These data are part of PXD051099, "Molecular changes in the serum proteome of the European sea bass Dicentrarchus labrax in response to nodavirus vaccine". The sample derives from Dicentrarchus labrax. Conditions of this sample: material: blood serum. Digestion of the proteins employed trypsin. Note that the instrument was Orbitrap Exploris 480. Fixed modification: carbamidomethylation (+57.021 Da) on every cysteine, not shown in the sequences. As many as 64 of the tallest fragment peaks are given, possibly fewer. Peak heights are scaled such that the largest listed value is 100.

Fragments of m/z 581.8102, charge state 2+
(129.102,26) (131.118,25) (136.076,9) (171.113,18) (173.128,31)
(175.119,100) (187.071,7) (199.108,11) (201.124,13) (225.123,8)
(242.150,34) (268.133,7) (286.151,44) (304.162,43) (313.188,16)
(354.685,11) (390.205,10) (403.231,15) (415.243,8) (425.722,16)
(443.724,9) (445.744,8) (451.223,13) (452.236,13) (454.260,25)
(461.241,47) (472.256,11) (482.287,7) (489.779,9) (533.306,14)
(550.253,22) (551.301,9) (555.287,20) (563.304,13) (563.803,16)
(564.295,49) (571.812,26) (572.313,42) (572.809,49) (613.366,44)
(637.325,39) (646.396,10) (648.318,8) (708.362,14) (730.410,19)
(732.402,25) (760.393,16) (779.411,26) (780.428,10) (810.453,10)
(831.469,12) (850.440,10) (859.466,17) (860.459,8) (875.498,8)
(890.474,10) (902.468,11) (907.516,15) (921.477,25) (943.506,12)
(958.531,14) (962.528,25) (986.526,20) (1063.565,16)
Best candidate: unassigned